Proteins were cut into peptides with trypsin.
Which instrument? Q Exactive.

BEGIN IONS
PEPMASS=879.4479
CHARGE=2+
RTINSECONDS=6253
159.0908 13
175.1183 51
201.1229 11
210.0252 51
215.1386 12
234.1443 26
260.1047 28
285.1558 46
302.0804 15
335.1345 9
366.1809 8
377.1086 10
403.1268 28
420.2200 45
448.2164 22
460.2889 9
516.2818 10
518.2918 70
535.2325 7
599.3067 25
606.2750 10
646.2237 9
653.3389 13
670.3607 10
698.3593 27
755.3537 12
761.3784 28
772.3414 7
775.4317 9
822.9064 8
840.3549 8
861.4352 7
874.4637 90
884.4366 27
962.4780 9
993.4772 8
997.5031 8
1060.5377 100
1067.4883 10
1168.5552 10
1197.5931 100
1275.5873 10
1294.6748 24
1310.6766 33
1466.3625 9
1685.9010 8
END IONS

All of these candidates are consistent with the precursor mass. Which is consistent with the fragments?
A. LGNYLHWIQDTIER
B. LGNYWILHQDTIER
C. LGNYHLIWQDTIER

A. How many b and y ions match? 13 for A, 7 for B and 9 for C.

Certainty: 0.99
Peak annotations:
1197.59: y9
1060.54: y8
874.46: y7
518.29: y4
175.12: y1
285.16: b3
420.22: a4
1310.68: y10
761.38: y6
698.36: b6
884.44: b7
599.31: y9^2
448.22: b4
159.09: imm(W)
215.14: int TI
670.36: a6
335.13: int GNY
822.91: y13^2